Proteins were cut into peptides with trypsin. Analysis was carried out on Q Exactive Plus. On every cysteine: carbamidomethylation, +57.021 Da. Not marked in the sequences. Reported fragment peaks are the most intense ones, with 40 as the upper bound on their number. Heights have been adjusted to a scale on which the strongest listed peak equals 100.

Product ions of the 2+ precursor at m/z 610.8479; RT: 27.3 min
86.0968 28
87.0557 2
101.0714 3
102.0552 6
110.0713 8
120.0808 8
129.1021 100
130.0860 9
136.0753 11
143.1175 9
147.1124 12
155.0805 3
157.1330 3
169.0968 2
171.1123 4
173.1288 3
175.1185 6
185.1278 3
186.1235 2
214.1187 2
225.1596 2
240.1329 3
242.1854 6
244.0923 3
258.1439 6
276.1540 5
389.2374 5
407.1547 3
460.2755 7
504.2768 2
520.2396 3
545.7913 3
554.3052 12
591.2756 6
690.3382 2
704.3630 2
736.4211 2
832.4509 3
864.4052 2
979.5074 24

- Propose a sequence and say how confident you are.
  LKGGEYIALEK, probability 0.99

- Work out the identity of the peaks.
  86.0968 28 L/I immonium
87.0557 2 unassigned
101.0714 3 unassigned
102.0552 6 E immonium
110.0713 8 unassigned
120.0808 8 unassigned
129.1021 100 y1-H2O+
130.0860 9 y1-NH3+
136.0753 11 Y immonium
143.1175 9 unassigned
147.1124 12 y1+
155.0805 3 unassigned
157.1330 3 IA-CO internal
169.0968 2 unassigned
171.1123 4 unassigned
173.1288 3 unassigned
175.1185 6 unassigned
185.1278 3 IA internal
186.1235 2 KG internal
214.1187 2 unassigned
225.1596 2 b2-NH3+
240.1329 3 unassigned
242.1854 6 b2+
244.0923 3 GGE internal
258.1439 6 y2-H2O+
276.1540 5 y2+
389.2374 5 y3+
407.1547 3 GGEY internal
460.2755 7 y4+
504.2768 2 unassigned
520.2396 3 unassigned
545.7913 3 y10-NH3++
554.3052 12 y10++
591.2756 6 unassigned
690.3382 2 unassigned
704.3630 2 unassigned
736.4211 2 y6+
832.4509 3 b8+
864.4052 2 unassigned
979.5074 24 y9+

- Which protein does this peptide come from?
  Long-chain acyl-CoA synthetase 1 (U5TUL9), residues 581 to 591 (other genes whose proteins hold it: 1).

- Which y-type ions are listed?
  y1, y2, y3, y4, y6, y9 and y10.